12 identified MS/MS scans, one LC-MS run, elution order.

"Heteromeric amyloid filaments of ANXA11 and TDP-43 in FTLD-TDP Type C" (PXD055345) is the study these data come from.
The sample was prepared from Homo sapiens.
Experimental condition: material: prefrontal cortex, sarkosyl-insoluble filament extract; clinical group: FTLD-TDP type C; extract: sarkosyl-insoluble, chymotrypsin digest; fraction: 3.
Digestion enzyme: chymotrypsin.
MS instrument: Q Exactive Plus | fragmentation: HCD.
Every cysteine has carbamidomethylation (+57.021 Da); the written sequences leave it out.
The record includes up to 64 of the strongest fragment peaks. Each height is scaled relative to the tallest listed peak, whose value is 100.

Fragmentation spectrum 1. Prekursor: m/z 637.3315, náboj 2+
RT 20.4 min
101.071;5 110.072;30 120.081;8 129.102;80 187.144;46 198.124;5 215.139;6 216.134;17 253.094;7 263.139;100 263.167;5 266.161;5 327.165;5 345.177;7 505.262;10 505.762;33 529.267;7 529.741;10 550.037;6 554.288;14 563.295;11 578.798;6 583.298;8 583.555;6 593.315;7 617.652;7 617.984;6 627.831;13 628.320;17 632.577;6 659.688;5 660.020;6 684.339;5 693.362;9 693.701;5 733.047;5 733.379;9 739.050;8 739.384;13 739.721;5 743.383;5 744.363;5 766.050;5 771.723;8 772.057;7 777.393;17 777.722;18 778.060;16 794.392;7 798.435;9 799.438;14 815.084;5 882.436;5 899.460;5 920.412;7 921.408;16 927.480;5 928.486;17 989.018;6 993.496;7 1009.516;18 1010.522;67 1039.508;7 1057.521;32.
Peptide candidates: {"SKEEGGRHKPF at M+2": 0.99}
Peak labels: 263.139 -> y2, 798.435 -> y7, 927.480 -> y8, 216.134 -> b2, 345.177 -> b3, 744.363 -> b7, 1009.516 -> b9, 505.262 -> b9^2, 198.124 -> b2-H2O, 327.165 -> b3-H2O, 110.072 -> imm. H, 120.081 -> imm. F, 505.762 -> b9^2 13C, 799.438 -> y7 13C, 928.486 -> y8 13C, 1010.522 -> b9 13C

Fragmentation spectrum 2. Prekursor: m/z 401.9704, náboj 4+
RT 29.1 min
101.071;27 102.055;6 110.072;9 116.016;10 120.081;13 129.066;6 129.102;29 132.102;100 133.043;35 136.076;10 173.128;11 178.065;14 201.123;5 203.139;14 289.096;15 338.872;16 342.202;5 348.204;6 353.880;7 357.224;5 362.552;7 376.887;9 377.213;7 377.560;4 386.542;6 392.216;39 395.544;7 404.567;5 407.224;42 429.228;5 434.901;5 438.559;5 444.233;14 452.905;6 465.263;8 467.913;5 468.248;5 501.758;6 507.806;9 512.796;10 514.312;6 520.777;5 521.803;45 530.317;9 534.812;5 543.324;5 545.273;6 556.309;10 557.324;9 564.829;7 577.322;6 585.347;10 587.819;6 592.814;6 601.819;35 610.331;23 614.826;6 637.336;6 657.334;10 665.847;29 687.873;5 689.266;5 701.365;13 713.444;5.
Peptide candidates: {"SRKAAAKESLCQAAL at M+1": 0.99}
Peak labels: 132.102 -> y1, 203.139 -> y2, 514.312 -> b5, 585.347 -> b6, 713.444 -> b7, 357.224 -> b7^2, 465.263 -> b9^2, 521.803 -> b10^2, 348.204 -> b10^3, 601.819 -> b11^2, 665.847 -> b12^2, 444.233 -> b12^3, 701.365 -> b13^2, 467.913 -> b13^3, 512.796 -> b10-H2O^2, 592.814 -> b11-H2O^2, 657.334 -> b12-NH3^2, 173.128 -> int(SL-CO), 201.123 -> int(SL), 289.096 -> int(CQ), 101.071 -> imm. Q, 102.055 -> imm. E, 133.043 -> imm. C(cam), 468.248 -> b13^3 13C

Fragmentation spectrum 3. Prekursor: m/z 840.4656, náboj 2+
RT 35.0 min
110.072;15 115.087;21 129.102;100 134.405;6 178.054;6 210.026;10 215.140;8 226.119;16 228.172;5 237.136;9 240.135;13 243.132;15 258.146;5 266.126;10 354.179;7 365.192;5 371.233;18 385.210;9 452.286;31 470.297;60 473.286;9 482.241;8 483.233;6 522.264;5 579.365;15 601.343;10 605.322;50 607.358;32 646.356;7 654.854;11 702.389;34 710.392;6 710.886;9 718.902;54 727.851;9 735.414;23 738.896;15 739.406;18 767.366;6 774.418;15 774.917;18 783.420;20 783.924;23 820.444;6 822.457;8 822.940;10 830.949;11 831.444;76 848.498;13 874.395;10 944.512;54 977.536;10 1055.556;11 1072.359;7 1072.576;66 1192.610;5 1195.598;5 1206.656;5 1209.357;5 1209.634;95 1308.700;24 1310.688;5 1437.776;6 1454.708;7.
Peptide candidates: {"IEKVHQLETQNRAL at M+1": 0.99}
Peak labels: 473.286 -> y4, 601.343 -> y5, 702.389 -> y6, 831.444 -> y7, 944.512 -> y8, 1072.576 -> y9, 1209.634 -> y10, 605.322 -> y10^2, 1308.700 -> y11, 654.854 -> y11^2, 718.902 -> y12^2, 783.420 -> y13^2, 243.132 -> b2, 371.233 -> b3, 470.297 -> b4, 607.358 -> b5, 735.414 -> b6, 848.498 -> b7, 977.536 -> b8, 1206.656 -> b10, 738.896 -> b12^2, 774.418 -> b13^2, 1055.556 -> y9-NH3, 1192.610 -> y10-NH3, 710.392 -> y12-NH3^2, 774.917 -> y13-NH3^2, 452.286 -> b4-H2O, 215.140 -> a2, 579.365 -> a5, 830.949 -> precursor-H2O^2, 228.172 -> int(KV), 237.136 -> int(VH), 240.135 -> int(EK-H2O), 258.146 -> int(EK), 266.126 -> int(HQ), 365.192 -> int(VHQ), 110.072 -> imm. H, 783.924 -> y13^2 13C

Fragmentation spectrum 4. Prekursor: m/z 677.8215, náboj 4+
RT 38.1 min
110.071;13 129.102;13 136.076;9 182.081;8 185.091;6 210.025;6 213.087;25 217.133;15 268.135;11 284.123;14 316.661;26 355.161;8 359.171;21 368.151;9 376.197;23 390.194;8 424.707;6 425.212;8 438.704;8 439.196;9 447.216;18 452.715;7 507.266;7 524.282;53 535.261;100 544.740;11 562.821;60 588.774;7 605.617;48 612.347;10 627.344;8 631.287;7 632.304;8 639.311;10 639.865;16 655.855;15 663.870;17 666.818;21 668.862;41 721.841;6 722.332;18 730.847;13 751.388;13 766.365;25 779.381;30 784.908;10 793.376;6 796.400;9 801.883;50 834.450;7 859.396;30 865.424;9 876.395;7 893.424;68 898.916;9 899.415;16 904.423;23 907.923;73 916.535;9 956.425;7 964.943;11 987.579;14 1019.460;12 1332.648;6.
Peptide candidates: {"YRSQPFNPDAAQANKN[Deamidated]HQDVRSY at M+1": 0.85}
Peak labels: 182.081 -> y1, 425.212 -> y3, 524.282 -> y4, 639.311 -> y5, 904.423 -> y7, 452.715 -> y7^2, 1019.460 -> y8, 666.818 -> y11^2, 730.847 -> y12^2, 766.365 -> y13^2, 801.883 -> y14^2, 859.396 -> y15^2, 907.923 -> y16^2, 605.617 -> y16^3, 964.943 -> y17^2, 535.261 -> b4, 268.135 -> b4^2, 316.661 -> b5^2, 779.381 -> b6, 390.194 -> b6^2, 893.424 -> b7, 447.216 -> b7^2, 588.774 -> b10^2, 721.841 -> y12-H2O^2, 722.332 -> y12-NH3^2, 793.376 -> y14-NH3^2, 898.916 -> y16-H2O^2, 899.415 -> y16-NH3^2, 956.425 -> y17-NH3^2, 876.395 -> b7-NH3, 438.704 -> b7-NH3^2, 544.740 -> b9-NH3^2, 507.266 -> a4, 751.388 -> a6, 865.424 -> a7, 185.091 -> int(PD-CO), 213.087 -> int(PD), 284.123 -> int(PDA), 355.161 -> int(PDAA), 359.171 -> int(PFN), 110.071 -> imm. H, 136.076 -> imm. Y

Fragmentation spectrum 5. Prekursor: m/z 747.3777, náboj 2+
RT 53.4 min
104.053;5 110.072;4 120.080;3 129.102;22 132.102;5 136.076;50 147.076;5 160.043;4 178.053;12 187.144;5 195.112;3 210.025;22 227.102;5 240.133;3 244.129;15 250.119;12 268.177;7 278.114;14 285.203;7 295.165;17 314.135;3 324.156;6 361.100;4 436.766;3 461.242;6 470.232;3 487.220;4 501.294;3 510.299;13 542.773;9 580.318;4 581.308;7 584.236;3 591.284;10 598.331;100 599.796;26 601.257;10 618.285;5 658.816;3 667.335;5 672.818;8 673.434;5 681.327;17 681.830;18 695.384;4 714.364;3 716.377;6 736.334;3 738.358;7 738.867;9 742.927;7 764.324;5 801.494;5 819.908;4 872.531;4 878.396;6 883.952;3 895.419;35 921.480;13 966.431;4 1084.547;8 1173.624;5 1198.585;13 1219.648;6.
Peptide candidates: {"KRPTDPPEYNYL at M+1": 0.99}
Peak labels: 132.102 -> y1, 295.165 -> y2, 895.419 -> y7, 285.203 -> b2, 598.331 -> b5, 695.384 -> b6, 921.480 -> b8, 461.242 -> b8^2, 1084.547 -> b9, 542.773 -> b9^2, 1198.585 -> b10, 599.796 -> b10^2, 681.327 -> b11^2, 878.396 -> y7-NH3, 268.177 -> b2-NH3, 580.318 -> b5-H2O, 581.308 -> b5-NH3, 591.284 -> b10-NH3^2, 672.818 -> b11-NH3^2, 738.358 -> precursor-NH3^2, 195.112 -> int(PP), 227.102 -> int(PE), 250.119 -> int(YN-CO), 278.114 -> int(YN), 314.135 -> int(PTD), 324.156 -> int(PPE), 487.220 -> int(PPEY), 764.324 -> int(PPEYNY), 136.076 -> imm. Y, 681.830 -> b11^2 13C

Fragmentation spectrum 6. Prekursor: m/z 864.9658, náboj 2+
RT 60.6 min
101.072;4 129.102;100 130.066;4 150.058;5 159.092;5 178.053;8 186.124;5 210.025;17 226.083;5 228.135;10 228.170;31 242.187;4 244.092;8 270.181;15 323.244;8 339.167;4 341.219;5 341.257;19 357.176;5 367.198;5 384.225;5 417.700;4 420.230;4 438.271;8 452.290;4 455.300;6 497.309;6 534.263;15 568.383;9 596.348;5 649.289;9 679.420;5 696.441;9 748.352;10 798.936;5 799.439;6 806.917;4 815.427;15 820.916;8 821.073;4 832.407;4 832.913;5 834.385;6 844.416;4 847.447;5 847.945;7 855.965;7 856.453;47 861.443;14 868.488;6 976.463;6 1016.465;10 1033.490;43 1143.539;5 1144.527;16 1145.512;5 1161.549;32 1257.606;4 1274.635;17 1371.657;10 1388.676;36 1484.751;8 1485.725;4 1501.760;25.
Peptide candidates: {"VKINLQGDIVDRGSTN": 0.99}
Peak labels: 534.263 -> y5, 649.289 -> y6, 748.352 -> y7, 861.443 -> y8, 976.463 -> y9, 1033.490 -> y10, 1161.549 -> y11, 1274.635 -> y12, 1388.676 -> y13, 1501.760 -> y14, 815.427 -> y15^2, 228.170 -> b2, 341.257 -> b3, 455.300 -> b4, 568.383 -> b5, 696.441 -> b6, 868.488 -> b8, 798.936 -> b15^2, 844.416 -> y8-NH3, 1016.465 -> y10-NH3, 1143.539 -> y11-H2O, 1144.527 -> y11-NH3, 1257.606 -> y12-NH3, 1371.657 -> y13-NH3, 806.917 -> y15-NH3^2, 323.244 -> b3-H2O, 438.271 -> b4-NH3, 855.965 -> precursor-H2O^2, 856.453 -> precursor-NH3^2, 228.135 -> int(IN), 242.187 -> int(KI), 341.219 -> int(INL), 101.072 -> imm. Q, 799.439 -> b15^2 13C

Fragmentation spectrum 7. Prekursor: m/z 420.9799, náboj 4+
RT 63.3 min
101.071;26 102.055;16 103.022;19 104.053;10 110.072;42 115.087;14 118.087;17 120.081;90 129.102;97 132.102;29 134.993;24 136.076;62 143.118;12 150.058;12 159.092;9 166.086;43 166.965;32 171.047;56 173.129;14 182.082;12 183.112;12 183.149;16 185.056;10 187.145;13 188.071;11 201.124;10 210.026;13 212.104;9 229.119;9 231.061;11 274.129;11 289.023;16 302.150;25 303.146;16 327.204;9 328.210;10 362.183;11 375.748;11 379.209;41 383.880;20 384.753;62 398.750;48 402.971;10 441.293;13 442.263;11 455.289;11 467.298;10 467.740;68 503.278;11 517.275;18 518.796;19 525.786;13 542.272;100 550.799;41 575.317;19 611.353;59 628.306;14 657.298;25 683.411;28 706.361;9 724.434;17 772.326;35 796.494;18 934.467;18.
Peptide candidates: {"IKKESPLLN[Deamidated]DYRGF": 0.98}
Peak labels: 166.086 -> y1, 379.209 -> y3, 542.272 -> y4, 657.298 -> y5, 772.326 -> y6, 683.411 -> b6, 796.494 -> b7, 398.750 -> b7^2, 455.289 -> b8^2, 362.183 -> y3-NH3, 102.055 -> imm. E, 120.081 -> imm. F, 136.076 -> imm. Y

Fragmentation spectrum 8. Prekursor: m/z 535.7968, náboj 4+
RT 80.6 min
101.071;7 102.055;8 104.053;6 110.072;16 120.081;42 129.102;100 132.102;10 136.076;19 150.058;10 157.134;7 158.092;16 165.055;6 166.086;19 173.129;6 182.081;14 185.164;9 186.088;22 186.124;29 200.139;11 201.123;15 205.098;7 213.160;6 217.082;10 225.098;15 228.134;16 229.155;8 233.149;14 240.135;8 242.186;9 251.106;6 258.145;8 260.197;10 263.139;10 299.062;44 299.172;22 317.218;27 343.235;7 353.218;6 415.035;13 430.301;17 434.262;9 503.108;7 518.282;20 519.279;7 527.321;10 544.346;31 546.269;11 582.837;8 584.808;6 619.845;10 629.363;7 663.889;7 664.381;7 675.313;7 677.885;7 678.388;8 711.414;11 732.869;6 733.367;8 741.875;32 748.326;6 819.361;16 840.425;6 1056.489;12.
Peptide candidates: {"NALKPEKDVDGVTDINLGKL at M+1": 0.90}
Peak labels: 132.102 -> y1, 260.197 -> y2, 317.218 -> y3, 430.301 -> y4, 544.346 -> y5, 186.088 -> b2, 299.172 -> b3, 741.875 -> b14^2, 242.186 -> y2-H2O, 527.321 -> y5-NH3, 732.869 -> b14-H2O^2, 733.367 -> b14-NH3^2, 158.092 -> a2, 240.135 -> int(GVT-H2O), 258.145 -> int(GVT), 102.055 -> imm. E

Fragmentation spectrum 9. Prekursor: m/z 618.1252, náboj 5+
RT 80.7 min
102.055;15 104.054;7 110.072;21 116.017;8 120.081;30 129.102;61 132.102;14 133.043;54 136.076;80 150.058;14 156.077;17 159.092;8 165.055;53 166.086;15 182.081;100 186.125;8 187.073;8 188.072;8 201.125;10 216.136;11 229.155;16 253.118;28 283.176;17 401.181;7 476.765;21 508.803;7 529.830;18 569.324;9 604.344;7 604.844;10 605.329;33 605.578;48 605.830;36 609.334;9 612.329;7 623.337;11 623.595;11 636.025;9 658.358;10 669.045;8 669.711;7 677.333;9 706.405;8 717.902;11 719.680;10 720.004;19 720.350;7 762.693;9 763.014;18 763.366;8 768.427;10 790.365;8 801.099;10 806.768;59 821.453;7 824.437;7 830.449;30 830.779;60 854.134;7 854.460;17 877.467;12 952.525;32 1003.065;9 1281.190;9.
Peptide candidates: {"SKNSKPIHTTILNPHVHVIGEDAACIAY at M+1": 0.90}
Peak labels: 182.081 -> y1, 253.118 -> y2, 216.136 -> b2, 604.344 -> b11^2, 717.902 -> b13^2, 706.405 -> b19^3, 768.427 -> b21^3, 806.768 -> b22^3, 830.449 -> b23^3, 854.134 -> b24^3, 102.055 -> imm. E, 110.072 -> imm. H, 133.043 -> imm. C(cam), 136.076 -> imm. Y, 604.844 -> b11^2 13C, 830.779 -> b23^3 13C

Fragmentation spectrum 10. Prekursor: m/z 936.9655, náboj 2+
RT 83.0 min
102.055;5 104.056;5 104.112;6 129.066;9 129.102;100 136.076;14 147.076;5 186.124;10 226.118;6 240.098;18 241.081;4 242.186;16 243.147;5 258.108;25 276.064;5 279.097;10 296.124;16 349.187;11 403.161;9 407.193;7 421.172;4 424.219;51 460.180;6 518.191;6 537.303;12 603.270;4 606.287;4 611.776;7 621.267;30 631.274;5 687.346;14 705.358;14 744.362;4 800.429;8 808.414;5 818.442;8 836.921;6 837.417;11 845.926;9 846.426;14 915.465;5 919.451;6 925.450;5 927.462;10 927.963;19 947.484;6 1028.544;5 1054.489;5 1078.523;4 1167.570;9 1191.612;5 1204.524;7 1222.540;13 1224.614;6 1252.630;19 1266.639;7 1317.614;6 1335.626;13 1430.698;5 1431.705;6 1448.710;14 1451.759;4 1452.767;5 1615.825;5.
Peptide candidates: {"EQYGKVLECDIIKNY at M+1": 0.99}
Peak labels: 296.124 -> y2, 424.219 -> y3, 537.303 -> y4, 925.450 -> y7, 1054.489 -> y8, 1167.570 -> y9, 1266.639 -> y10, 1451.759 -> y12, 258.108 -> b2, 421.172 -> b3, 606.287 -> b5, 705.358 -> b6, 818.442 -> b7, 947.484 -> b8, 1222.540 -> b10, 611.776 -> b10^2, 1335.626 -> b11, 1448.710 -> b12, 845.926 -> b14^2, 279.097 -> y2-NH3, 407.193 -> y3-NH3, 240.098 -> b2-H2O, 241.081 -> b2-NH3, 403.161 -> b3-H2O, 460.180 -> b4-H2O, 687.346 -> b6-H2O, 800.429 -> b7-H2O, 1204.524 -> b10-H2O, 1317.614 -> b11-H2O, 1430.698 -> b12-H2O, 836.921 -> b14-H2O^2, 837.417 -> b14-NH3^2, 102.055 -> a1, 927.462 -> precursor-H2O^2, 186.124 -> int(GK), 242.186 -> int(IK), 243.147 -> int(KN), 276.064 -> int(CD), 349.187 -> int(YGK), 518.191 -> int(LECD), 136.076 -> imm. Y, 846.426 -> b14^2 13C, 927.963 -> precursor-H2O^2 13C, 1431.705 -> b12-H2O 13C, 1452.767 -> y12 13C

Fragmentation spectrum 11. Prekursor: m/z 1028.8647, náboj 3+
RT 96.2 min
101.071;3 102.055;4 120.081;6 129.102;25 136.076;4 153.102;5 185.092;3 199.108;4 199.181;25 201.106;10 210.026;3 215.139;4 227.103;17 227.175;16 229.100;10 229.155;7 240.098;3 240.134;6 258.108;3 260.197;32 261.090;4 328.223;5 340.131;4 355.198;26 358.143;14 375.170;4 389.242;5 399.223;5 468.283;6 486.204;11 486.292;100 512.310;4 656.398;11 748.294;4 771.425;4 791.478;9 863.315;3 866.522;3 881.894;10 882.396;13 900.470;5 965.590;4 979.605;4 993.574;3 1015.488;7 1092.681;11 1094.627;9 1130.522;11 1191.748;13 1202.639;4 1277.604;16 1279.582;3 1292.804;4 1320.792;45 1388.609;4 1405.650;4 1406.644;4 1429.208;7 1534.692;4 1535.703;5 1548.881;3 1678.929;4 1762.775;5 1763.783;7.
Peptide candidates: {"LLTTTPRPVIVEPMEQFDDEDGLPEKL at M+2": 0.99}
Peak labels: 260.197 -> y2, 389.242 -> y3, 486.292 -> y4, 656.398 -> y6, 771.425 -> y7, 900.470 -> y8, 1015.488 -> y9, 1130.522 -> y10, 1405.650 -> y12, 1534.692 -> y13, 1762.775 -> y15, 881.894 -> y15^2, 227.175 -> b2, 328.223 -> b3, 1092.681 -> b10, 1191.748 -> b11, 1320.792 -> b12, 1548.881 -> b14, 468.283 -> y4-H2O, 512.310 -> b5-H2O, 199.181 -> a2, 199.108 -> int(TP), 201.106 -> int(PM-CO), 215.139 -> int(LT), 227.103 -> int(EP), 229.100 -> int(PM), 240.098 -> int(EQ-H2O), 258.108 -> int(EQ), 261.090 -> int(ME), 340.131 -> int(EPM-H2O), 355.198 -> int(PEK), 358.143 -> int(EPM), 486.204 -> int(PMEQ), 748.294 -> int(PMEQFD), 101.071 -> imm. Q, 102.055 -> imm. E, 120.081 -> imm. F, 882.396 -> y15^2 13C, 1406.644 -> y12 13C, 1535.703 -> y13 13C, 1763.783 -> y15 13C

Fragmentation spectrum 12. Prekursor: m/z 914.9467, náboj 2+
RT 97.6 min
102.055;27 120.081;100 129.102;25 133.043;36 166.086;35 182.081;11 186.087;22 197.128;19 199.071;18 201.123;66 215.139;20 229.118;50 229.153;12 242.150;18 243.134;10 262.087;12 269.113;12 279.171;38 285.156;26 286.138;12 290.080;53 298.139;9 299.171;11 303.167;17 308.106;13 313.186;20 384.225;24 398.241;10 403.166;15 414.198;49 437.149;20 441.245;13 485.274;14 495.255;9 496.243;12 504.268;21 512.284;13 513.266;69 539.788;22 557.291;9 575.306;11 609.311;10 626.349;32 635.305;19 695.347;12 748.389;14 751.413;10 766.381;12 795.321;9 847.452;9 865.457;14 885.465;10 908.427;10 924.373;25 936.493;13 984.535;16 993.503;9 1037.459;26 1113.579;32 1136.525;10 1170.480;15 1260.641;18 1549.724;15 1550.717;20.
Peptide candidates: {"DLGQVIKTEEFCEIF at M+1": 0.99}
Peak labels: 166.086 -> y1, 279.171 -> y2, 229.118 -> b2, 286.138 -> b3, 414.198 -> b4, 513.266 -> b5, 626.349 -> b6, 984.535 -> b9, 1113.579 -> b10, 557.291 -> b10^2, 1260.641 -> b11, 1549.724 -> b13, 495.255 -> b5-H2O, 496.243 -> b5-NH3, 201.123 -> a2, 485.274 -> a5, 186.087 -> int(GQ), 215.139 -> int(EI-CO), 243.134 -> int(EI), 262.087 -> int(CE-CO), 285.156 -> int(GQV), 290.080 -> int(CE), 299.171 -> int(LGQ), 308.106 -> int(FC), 398.241 -> int(LGQV), 403.166 -> int(CEI), 437.149 -> int(EFC), 102.055 -> imm. E, 120.081 -> imm. F, 133.043 -> imm. C(cam), 1550.717 -> b13 13C